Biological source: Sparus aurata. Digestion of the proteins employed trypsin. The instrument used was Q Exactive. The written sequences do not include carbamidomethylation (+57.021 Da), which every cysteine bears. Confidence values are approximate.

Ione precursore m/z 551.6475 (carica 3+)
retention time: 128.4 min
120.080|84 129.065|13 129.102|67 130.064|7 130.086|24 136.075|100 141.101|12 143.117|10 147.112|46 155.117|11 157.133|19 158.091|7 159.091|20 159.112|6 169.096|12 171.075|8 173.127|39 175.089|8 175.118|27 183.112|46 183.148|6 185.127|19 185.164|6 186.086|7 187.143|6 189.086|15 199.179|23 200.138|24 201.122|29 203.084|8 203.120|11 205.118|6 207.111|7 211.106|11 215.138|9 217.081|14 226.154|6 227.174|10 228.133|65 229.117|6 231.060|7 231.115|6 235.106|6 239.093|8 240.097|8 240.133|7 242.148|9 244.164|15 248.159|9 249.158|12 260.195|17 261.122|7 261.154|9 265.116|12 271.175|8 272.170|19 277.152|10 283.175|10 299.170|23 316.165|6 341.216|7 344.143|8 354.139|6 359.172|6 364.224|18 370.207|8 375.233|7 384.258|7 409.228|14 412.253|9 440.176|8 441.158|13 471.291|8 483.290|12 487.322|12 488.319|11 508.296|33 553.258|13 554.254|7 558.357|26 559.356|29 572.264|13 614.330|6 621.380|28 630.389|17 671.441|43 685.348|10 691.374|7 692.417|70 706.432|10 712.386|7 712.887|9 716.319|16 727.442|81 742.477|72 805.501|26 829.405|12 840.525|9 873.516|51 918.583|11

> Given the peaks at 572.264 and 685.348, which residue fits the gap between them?
Taking the difference yields 113.084, in agreement with leucine or isoleucine (L/I), residue mass 113.084.

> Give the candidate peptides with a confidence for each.
SIEQNIQLPAALLSR
Confidence in the match: almost certain

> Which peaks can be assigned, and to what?
y1 175.118; y3 375.233; y4 488.319; y5 559.356; y6 630.389; y7 727.442; y7^2 364.224; y8 840.525; b2 201.122; b5 572.264; b6 685.348; y1-NH3 158.091; y4-NH3 471.291; y5-H2O^2 271.175; y8-NH3^2 412.253; b2-H2O 183.112; b5-H2O 554.254; a2 173.127; internal-PAA 240.133
Another precursor seems to contribute: AGVMALANILK (2+, m/z 550.83): b2 129.065; y1 147.112; b3 228.133; y2 260.195; b4 359.172; y4 487.322; y5 558.357; b7 614.330; y6 671.441; y7 742.477; y8 873.516